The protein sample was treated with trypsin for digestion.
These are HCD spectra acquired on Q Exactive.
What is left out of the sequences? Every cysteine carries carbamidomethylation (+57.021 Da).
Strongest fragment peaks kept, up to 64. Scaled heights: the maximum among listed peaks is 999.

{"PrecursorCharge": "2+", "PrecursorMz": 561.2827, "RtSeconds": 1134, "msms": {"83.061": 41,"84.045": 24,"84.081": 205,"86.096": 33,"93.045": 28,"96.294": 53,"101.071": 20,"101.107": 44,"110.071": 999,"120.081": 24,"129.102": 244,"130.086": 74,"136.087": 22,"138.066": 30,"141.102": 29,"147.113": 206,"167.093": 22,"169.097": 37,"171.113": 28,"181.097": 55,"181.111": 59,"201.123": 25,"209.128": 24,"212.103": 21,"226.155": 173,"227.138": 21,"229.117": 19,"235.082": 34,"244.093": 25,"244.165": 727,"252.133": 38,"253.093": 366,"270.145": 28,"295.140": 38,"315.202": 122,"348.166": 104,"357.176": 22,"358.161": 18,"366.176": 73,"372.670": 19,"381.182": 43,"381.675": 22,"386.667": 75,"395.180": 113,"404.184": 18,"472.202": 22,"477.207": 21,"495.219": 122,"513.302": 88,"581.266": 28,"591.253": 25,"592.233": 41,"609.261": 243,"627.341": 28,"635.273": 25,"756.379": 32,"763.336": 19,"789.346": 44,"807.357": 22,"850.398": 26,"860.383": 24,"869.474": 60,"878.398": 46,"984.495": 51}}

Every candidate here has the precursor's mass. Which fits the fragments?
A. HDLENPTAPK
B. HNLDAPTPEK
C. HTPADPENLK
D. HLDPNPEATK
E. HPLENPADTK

Answer: A, HDLENPTAPK.

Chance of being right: 99%
Ions assigned: y1 at 147.113; y2 at 244.165; y3 at 315.202; y5 at 513.302; y6 at 627.341; y8 at 869.474; y9 at 984.495; b2 at 253.093; b3 at 366.176; b4 at 495.219; b5 at 609.261; b7 at 807.357; b7++ at 404.184; b8 at 878.398; y1-H2O at 129.102; y1-NH3 at 130.086; y2-H2O at 226.155; y2-NH3 at 227.138; b2-H2O at 235.082; b3-H2O at 348.166; b4-H2O at 477.207; b5-H2O at 591.253; b5-NH3 at 592.233; b7-H2O at 789.346; b7-H2O++ at 395.180; b8-H2O at 860.383; a5 at 581.266; a8 at 850.398; internal-AP-CO at 141.102; internal-AP at 169.097; internal-DL-CO at 201.123; internal-NP at 212.103; internal-DL at 229.117; internal-EN at 244.093; internal-PTA-H2O at 252.133; internal-PTA at 270.145; internal-LEN at 357.176; internal-DLE at 358.161; internal-DLEN at 472.202; Imm-E-H2O at 84.045; Imm-K-NH3 at 84.081; Imm-L/I at 86.096; Imm-K at 101.107; Imm-H at 110.071